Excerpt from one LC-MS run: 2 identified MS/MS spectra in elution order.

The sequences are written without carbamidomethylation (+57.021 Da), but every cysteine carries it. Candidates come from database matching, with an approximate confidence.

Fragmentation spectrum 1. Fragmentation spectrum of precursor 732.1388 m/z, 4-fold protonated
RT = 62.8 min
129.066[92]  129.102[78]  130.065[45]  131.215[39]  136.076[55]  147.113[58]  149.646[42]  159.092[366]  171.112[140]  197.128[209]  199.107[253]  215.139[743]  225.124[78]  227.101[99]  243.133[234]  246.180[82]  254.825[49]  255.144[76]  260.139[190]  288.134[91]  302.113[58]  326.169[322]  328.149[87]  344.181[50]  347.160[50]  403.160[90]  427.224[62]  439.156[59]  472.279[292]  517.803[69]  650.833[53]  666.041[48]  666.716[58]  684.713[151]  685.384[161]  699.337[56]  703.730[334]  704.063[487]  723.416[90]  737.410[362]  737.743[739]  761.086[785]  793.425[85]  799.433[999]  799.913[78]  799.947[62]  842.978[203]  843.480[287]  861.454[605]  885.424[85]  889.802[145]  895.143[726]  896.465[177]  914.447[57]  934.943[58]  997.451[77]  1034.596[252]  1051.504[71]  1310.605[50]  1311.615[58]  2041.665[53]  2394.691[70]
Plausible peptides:
* EITWDATGGPGRPAAPASRPPALSPLSPR | good
Fragment assignments:
159.092 imm(W)
215.139 a2
225.124 b2-H2O
243.133 b2
255.144 y2-NH3
260.139 internal TW-CO
288.134 internal TW
302.113 internal WD
326.169 b3-H2O
344.181 b3
403.160 internal TWD
517.803 y10 2+
684.713 y21 3+
703.730 y22 3+
704.063 y22 3+ iso1
723.416 y14 2+
737.410 y23 3+
737.743 y23 3+ iso1
761.086 y24 3+
799.433 y25 3+
842.978 y17 2+
843.480 y17 2+ iso1
861.454 y26 3+
895.143 y27 3+
1034.596 y10

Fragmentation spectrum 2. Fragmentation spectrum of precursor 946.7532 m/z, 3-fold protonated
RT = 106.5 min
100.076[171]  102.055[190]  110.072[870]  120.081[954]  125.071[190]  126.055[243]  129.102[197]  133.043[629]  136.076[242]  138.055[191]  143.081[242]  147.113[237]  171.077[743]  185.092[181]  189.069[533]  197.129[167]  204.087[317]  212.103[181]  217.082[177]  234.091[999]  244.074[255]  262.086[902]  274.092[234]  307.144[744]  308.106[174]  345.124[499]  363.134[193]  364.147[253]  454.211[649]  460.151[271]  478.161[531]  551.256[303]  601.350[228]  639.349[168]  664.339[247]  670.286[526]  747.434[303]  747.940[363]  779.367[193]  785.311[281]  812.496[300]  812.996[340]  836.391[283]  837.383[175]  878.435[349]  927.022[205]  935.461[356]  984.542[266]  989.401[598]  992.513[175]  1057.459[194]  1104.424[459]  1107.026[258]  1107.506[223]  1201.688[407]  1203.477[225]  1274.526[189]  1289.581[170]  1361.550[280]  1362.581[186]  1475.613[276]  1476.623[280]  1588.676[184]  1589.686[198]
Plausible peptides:
* CTTDFVSLTSHLNSAVDGFDSEFCK via the M+1 peak | good
Fragment assignments:
102.055 imm(E)
110.072 imm(H)
120.081 imm(F)
129.102 y1-H2O
133.043 a1
147.113 y1
217.082 internal TD
234.091 a2
244.074 b2-H2O
262.086 b2
307.144 y2
308.106 internal FC
345.124 b3-H2O
363.134 b3
364.147 internal TDF
454.211 y3
460.151 b4-H2O
478.161 b4
670.286 y5
785.311 y6
989.401 y8
1057.459 y19 2+
1104.424 y9
1107.026 y20 2+
1203.477 y10
1274.526 y11
1361.550 y12
1475.613 y13
1476.623 y13 iso1
1588.676 y14
1589.686 y14 iso1

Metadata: Source organism: Homo sapiens. Label-free quantitative proteomics of cerebrospinal fluid from patients with neuronopathic (type 3) Gaucher disease compared with age-matched controls, to find markers of brain pathology. Each subject's CSF was injected in technical triplicate. Sample conditions: material: cerebrospinal fluid; method: label-free nanoLC-MS/MS, Q Exactive DDA Top12. The technique used to fragment the peptides was HCD.